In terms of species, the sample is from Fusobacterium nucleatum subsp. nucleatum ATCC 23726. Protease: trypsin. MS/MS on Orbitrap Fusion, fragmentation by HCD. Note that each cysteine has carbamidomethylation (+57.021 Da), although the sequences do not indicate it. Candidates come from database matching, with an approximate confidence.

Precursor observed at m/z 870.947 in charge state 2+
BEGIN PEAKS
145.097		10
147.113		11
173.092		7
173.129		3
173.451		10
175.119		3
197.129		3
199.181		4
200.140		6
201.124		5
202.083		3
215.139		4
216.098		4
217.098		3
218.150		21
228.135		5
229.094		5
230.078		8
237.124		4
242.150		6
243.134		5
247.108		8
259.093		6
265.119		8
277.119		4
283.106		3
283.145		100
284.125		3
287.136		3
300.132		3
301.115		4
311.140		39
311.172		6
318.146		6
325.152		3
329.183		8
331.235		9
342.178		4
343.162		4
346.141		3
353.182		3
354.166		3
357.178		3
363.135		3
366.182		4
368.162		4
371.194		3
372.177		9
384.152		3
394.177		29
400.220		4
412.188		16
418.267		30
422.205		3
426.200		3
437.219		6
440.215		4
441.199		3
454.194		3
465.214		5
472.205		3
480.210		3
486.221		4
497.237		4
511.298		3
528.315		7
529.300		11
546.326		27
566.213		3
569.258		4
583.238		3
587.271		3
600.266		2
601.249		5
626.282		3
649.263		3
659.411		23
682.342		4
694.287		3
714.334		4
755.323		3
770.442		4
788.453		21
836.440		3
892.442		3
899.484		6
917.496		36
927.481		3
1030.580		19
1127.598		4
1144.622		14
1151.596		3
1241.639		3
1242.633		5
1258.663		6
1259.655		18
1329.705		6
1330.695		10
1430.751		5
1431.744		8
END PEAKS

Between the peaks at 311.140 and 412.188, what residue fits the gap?
Observed 101.048, residue mass 101.048, matched to threonine (T).

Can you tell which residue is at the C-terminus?
K (lysine).

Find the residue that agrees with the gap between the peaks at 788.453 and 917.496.
The observed gap, 129.043, agrees with the residue mass of glutamate (E), 129.043.

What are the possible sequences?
{"FYTANNLEEIQSLAK": "99%"}

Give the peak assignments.
y1 = 147.113, y2 = 218.150, y3 = 331.235, y4 = 418.267, y5 = 546.326, y6 = 659.411, y7 = 788.453, y8 = 917.496, y9 = 1030.580, y10 = 1144.622, y11 = 1258.663, y12 = 1329.705, y13 = 1430.751, b2 = 311.140, b3 = 412.188, y2-H2O = 200.140, y2-NH3 = 201.124, y5-H2O = 528.315, y5-NH3 = 529.300, y7-H2O = 770.442, y8-H2O = 899.484, y10-NH3 = 1127.598, y11-NH3 = 1241.639, b3-H2O = 394.177, b4-H2O = 465.214, b6-NH3 = 694.287, a2 = 283.145, internal TA-CO = 145.097, internal TA = 173.092, internal LE-CO = 215.139, internal QS = 216.098, internal NL = 228.135, internal NN = 229.094, internal YT-CO = 237.124, internal IQ = 242.150, internal LE = 243.134, internal YT-H2O = 247.108, internal EE = 259.093, internal YT = 265.119, internal TAN = 287.136, internal ANN = 300.132, internal IQS-H2O = 311.172, internal IQS = 329.183, internal NNL = 342.178, internal EIQ-H2O = 353.182, internal LEE-H2O = 354.166, internal NLE = 357.178, internal EIQ = 371.194, internal LEE = 372.177, internal QSLA = 400.220, internal NLEE = 486.221, y13 M+1 = 1431.744